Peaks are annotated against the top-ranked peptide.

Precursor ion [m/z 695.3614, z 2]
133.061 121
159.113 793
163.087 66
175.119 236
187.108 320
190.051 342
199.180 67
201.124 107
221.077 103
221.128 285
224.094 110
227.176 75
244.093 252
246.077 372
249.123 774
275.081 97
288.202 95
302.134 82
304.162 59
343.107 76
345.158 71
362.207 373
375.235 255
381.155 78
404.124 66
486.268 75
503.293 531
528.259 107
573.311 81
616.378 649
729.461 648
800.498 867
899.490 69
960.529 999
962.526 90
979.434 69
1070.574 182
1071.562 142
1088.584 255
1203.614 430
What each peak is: y1 175.119; y2 288.202; y3 375.235; y4 503.293; y5 616.378; y6 729.461; y7 800.498; y8 960.529; y9 1088.584; y10 1203.614; b2 187.108; b3 302.134; y4-NH3 486.268; y9-H2O 1070.574; y9-NH3 1071.562; a2 159.113; internal LI-CO 199.180; internal SI 201.124; internal LI 227.176; internal DQ 244.093; internal C(+57.02)AL 345.158; internal DQC(+57.02) 404.124
First choice: SVDQC(+57.02)ALIQSIR (confident, 99%)
PTMs: carbamidomethylation on C5
Chemical formula: C57H100N18O20S
Monoisotopic mass: 1388.7082 Da
Intensity explained: 69%
Cleavages seen: 10 of 11
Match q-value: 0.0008
Measured neutral mass: 1388.708 Da
Specificity: one end was not made by the enzyme

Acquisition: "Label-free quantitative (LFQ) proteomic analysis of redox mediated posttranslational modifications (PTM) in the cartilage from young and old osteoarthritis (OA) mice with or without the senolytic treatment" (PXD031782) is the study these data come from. organism=Mus musculus. The digesting enzyme was trypsin. Mass spectrometer: Q Exactive HF.